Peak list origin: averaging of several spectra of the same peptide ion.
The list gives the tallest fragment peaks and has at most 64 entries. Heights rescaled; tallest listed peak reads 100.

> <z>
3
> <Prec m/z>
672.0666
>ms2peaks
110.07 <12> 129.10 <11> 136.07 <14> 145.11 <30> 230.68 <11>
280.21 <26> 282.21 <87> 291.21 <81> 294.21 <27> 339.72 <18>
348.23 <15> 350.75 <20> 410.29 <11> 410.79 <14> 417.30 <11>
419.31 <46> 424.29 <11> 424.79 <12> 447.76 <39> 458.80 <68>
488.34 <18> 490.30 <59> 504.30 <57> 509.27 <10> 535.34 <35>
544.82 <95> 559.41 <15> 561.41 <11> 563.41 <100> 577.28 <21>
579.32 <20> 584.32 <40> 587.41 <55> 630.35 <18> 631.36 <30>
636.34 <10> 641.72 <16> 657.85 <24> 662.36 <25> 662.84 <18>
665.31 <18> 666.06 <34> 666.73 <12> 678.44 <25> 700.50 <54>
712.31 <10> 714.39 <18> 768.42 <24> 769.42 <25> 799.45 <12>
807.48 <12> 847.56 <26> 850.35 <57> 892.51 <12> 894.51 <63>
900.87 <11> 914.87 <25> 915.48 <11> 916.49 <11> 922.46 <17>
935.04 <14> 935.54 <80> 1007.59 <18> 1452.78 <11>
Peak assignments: 291.21 y1 +K[iTRAQ4plex], 563.41 y2 +K[iTRAQ4plex], 282.21 y2^2, 678.44 y3 +D, 339.72 y3^2, 807.48 y4 +E, 894.51 y5 +S, 447.76 y5^2, 584.32 y7^2 +C[Carbamidomethyl]L, 657.85 y8^2 +F, 714.39 y9^2 +L, 799.45 y11^2 +AV, 417.30 b1 +[iTRAQ4plex]-K[iTRAQ4plex], 488.34 b2 +A, 587.41 b3 +V, 294.21 b3^2, 700.50 b4 +L, 350.75 b4^2, 847.56 b5 +F, 424.29 b5^2, 1007.59 b6 +C[Carbamidomethyl], 504.30 b6^2, 559.41 a3, 666.06 precursor-H2O^3, 145.11 intact tag
Top hit: [iTRAQ4plex]-K[iTRAQ4plex]AVLFC[Carbamidomethyl]LSEDK[iTRAQ4plex]K[iTRAQ4plex]
Estimated confidence: near certain
Molecular formula: C80[13C]12H156N20[15N]4O23S
Calculated monoisotopic mass: 2013.1780 Da
Matched intensity: 49%
Bond coverage: 11 of 11

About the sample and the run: The biological source of the sample is Plasmodium falciparum. For these spectra the fragmentation method was HCD.